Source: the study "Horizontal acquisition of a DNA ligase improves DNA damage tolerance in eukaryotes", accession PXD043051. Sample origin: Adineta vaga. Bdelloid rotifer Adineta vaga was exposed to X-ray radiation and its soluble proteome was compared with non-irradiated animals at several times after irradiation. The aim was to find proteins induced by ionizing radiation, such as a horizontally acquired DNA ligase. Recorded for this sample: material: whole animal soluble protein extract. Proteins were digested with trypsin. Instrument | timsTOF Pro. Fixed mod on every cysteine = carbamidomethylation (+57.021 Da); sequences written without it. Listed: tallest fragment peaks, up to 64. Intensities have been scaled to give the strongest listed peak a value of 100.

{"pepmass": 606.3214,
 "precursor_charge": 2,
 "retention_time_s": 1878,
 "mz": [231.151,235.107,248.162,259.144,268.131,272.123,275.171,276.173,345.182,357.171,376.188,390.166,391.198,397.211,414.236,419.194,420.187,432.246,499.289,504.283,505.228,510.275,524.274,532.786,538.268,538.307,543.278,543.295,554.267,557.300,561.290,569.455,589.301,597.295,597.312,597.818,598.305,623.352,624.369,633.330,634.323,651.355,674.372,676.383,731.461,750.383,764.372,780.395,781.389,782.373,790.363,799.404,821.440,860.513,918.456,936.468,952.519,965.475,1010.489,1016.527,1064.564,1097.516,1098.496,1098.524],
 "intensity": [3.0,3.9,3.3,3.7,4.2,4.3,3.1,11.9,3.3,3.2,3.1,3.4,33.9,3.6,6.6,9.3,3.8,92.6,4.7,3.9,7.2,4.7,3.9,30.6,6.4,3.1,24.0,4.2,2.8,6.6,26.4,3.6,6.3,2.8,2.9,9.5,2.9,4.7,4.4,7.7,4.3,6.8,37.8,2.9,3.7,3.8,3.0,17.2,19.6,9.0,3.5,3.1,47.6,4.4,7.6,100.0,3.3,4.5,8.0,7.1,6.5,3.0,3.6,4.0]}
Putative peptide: FKDFIEPSTK
Certainty: 99%
Alternative assignments: n/a
Intensity explained: 72%; Precursor neutral mass: 1210.628 Da
Peaks accounted for: [(248.16, "y_2"), (432.25, "y_4"), (561.29, "y_5"), (674.37, "y_6"), (821.44, "y_7"), (936.47, "y_8"), (1064.56, "y_9"), (532.79, "y_9(2+)"), (276.17, "b_2"), (391.20, "b_3"), (538.27, "b_4"), (651.36, "b_5"), (780.40, "b_6"), (414.24, "y_4-H2O"), (543.28, "y_5-H2O"), (918.46, "y_8-H2O"), (524.27, "y_9-NH3(2+)"), (259.14, "b_2-NH3"), (634.32, "b_5-NH3"), (510.28, "a_4"), (623.35, "a_5"), (597.31, "parent-H2O(2+)"), (376.19, "int. DFI"), (504.28, "int. KDFI"), (505.23, "int. DFIE")]